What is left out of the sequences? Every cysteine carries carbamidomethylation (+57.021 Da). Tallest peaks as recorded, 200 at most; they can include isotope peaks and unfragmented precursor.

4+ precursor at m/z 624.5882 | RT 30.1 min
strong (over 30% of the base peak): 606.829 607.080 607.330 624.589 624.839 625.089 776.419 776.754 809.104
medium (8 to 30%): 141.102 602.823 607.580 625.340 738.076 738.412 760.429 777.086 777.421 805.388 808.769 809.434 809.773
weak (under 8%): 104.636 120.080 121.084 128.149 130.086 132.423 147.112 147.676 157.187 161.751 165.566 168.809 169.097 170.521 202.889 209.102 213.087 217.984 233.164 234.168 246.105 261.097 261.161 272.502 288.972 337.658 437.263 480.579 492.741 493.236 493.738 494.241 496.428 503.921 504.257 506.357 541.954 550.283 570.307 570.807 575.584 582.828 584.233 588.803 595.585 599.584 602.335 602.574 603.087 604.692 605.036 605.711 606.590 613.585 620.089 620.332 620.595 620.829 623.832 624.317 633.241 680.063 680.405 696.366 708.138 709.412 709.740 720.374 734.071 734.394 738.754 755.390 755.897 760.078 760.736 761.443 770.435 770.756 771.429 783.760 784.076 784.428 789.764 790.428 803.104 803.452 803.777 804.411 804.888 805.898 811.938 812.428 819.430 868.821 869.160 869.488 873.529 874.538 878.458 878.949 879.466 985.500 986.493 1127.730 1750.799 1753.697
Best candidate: APDSSPESRRLNAQILSQRIEK
ID confidence: 90%
PTMs: none
Formula: C104H179N35O36
Theoretical neutral mass: 2494.3252 Da
Matched intensity: 73%
Species: Homo sapiens
Neutral mass: 2494.324 Da
Marked peaks: 147.11 y_1, 760.43 y_6, 873.53 y_7, 437.26 y_7^2+, 604.69 y_15^3+, 680.06 y_17^3+, 738.08 y_19^3+, 776.42 y_20^3+, 808.77 y_21^3+, 606.83 y_21^4+, 169.10 b_2, 503.92 b_14^3+, 783.76 b_21^3+, 130.09 y_1-17, 141.10 a_2, 620.09 parent-18^4+, 620.33 parent-17^4+, 624.59 parent^4+, 504.26 b_14^3+ isotope, 607.08 y_21^4+ isotope, 607.33 y_21^4+ 2nd isotope, 607.58 y_21^4+ 3rd isotope, 624.84 parent^4+ isotope, 625.09 parent^4+ 2nd isotope, 625.34 parent^4+ 3rd isotope, 738.41 y_19^3+ isotope, 776.75 y_20^3+ isotope, 777.09 y_20^3+ 2nd isotope, 777.42 y_20^3+ 3rd isotope, 809.10 y_21^3+ isotope, 809.43 y_21^3+ 2nd isotope, 809.77 y_21^3+ 3rd isotope, 874.54 y_7 isotope

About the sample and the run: The sample derives from Homo sapiens. Protease for the digest: trypsin. Ion dissociation was performed by HCD.